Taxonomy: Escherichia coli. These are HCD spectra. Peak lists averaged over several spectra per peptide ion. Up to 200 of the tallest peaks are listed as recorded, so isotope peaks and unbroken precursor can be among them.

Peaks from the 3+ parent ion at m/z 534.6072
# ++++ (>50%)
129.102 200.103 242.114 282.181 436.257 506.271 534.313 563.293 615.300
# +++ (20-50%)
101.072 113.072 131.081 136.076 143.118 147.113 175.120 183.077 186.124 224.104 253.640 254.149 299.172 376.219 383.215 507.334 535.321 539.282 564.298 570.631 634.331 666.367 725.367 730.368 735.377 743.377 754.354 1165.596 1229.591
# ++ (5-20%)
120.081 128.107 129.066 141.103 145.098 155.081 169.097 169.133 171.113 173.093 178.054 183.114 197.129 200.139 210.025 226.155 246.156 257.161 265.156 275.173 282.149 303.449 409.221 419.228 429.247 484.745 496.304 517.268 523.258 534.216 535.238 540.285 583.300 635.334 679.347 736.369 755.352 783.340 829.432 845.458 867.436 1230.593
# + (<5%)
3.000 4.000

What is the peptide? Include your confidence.
* KNQYYGITAGPAYR: 99%

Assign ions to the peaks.
101.072 -> imm(Q), 113.072 -> b2-H2O^2, 136.076 -> imm(Y), 175.120 -> y1, 253.640 -> y4^2, 282.149 -> y5^2, 409.221 -> y3, 484.745 -> b8^2, 506.271 -> y4, 563.293 -> y5, 564.298 -> y5 13C, 634.331 -> y6, 635.334 -> y6 13C, 735.377 -> y7, 736.369 -> y7 13C, 754.354 -> b6, 755.352 -> b6 13C, 867.436 -> b7

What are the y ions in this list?
y1, y3, y4, y5, y6 and y7.

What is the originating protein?
Outer membrane protein X (ompX, P0A917), residues 82 to 95.

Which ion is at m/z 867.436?
The ion at m/z 867.436 is b7, corresponding to the first 7 residues (KNQYYGI), charge 1+.